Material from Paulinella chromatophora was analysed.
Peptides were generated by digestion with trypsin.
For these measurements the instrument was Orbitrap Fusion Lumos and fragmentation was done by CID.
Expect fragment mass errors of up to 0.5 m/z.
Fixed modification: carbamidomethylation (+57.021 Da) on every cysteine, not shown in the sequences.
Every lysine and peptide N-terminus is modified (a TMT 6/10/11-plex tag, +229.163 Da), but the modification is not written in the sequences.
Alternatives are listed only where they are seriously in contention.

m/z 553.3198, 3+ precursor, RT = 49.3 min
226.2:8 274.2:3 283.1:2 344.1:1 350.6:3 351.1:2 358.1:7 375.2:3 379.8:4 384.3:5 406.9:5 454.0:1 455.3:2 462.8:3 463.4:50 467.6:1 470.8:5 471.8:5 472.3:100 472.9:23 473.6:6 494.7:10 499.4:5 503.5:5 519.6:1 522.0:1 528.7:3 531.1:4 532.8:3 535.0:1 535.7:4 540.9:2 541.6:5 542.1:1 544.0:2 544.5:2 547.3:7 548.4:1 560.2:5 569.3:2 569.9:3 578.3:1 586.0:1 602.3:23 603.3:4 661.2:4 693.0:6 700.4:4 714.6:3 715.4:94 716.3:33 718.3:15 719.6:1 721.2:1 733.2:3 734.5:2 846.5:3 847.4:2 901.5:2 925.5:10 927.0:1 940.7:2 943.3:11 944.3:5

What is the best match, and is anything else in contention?
TTVALPQGTGQTVR
Confidence: 0.99

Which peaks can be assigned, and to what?
274.2 -> y2; 375.2 -> y3; 560.2 -> y5; 661.2 -> y6; 718.3 -> y7; 846.5 -> y8; 943.3 -> y9; 472.3 -> y9^2; 528.7 -> y10^2; 602.3 -> b4; 715.4 -> b5; 470.8 -> b7^2; 499.4 -> b8^2; 693.0 -> b12^2; 925.5 -> y9-H2O; 463.4 -> y9-H2O^2; 603.3 -> b4 13C; 716.3 -> b5 13C; 847.4 -> y8 13C; 944.3 -> y9 13C

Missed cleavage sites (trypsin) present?
Zero missed sites.

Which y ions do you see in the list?
y2, y3, y5, y6, y7, y8, y9 and y10.

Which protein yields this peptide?
Ribosomal protein (rpl1, B1X4C8), residues 60 to 73.

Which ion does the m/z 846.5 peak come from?
Identity of m/z 846.5: y8 - the last 8 residues (QGTGQTVR), charge 1+.